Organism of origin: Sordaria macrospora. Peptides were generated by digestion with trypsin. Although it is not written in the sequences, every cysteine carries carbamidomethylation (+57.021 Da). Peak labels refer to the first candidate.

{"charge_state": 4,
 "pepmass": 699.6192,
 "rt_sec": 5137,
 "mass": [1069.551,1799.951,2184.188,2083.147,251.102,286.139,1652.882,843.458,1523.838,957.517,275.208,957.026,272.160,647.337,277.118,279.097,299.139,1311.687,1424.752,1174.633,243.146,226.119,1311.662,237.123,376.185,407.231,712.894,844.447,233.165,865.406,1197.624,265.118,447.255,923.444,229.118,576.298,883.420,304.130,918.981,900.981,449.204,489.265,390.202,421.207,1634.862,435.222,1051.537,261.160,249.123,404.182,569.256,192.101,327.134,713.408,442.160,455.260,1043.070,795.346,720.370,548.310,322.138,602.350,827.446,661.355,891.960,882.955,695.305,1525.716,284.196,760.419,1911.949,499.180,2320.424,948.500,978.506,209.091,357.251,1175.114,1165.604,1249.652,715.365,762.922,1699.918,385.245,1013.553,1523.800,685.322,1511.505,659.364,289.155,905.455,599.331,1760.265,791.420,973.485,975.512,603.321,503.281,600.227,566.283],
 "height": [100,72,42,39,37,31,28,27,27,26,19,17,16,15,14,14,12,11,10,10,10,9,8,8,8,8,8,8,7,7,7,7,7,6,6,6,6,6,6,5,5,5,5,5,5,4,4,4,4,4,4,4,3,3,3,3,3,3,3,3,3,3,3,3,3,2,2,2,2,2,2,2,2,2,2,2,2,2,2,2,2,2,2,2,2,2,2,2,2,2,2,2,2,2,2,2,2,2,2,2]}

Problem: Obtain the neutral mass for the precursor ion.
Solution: Mass (neutral) 2794.448 Da, computed as (m/z − 1.00728) × 4.

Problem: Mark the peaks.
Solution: {"y2": 275.208, "y4": 447.255, "y5": 576.298, "y6": 647.337, "y8": 843.458, "y10": 1069.551, "y11++": 599.331, "y12": 1311.687, "y13": 1424.752, "y13++": 712.894, "y14": 1523.838, "y15": 1652.882, "y16": 1799.951, "y17++": 957.026, "y18++": 1013.553, "y19": 2083.147, "y20": 2184.188, "b3": 286.139, "b4": 449.204, "b8": 883.420, "b21++": 1175.114, "y10-H2O": 1051.537, "y15-H2O": 1634.862, "y16-NH3++": 891.960, "y17-NH3++": 948.500, "y21-NH3++": 1165.604, "b6-H2O": 695.305, "b8-H2O": 865.406, "b9-H2O": 978.506, "a4": 421.207, "int. LD": 229.118, "int. IF-CO": 233.165, "int. YT-CO": 237.123, "int. NK": 243.146, "int. FE-CO": 249.123, "int. DY-CO": 251.102, "int. IF": 261.160, "int. YT": 265.118, "int. TGL": 272.160, "int. FE": 277.118, "int. DY": 279.097, "int. GLI": 284.196, "int. YY-CO": 299.139, "int. YTG-H2O": 304.130, "int. YTG": 322.138, "int. YY": 327.134, "int. FEV": 376.185, "int. TGLI": 385.245, "int. IFE": 390.202, "int. YTGL": 435.222, "int. DYY": 442.160, "int. PVAEGD": 569.256}

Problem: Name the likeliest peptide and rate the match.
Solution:
  GLDYYTGLIFEVINKPEPVAEGDKK	almost certain, 99%

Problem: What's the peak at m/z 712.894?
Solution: The peak at m/z 712.894 comes from y13++, that is, the last 13 residues (INKPEPVAEGDKK), charge 2+.

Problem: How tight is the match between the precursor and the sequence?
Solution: The calculated m/z comes out at 699.6180, for an error of +1.7 ppm.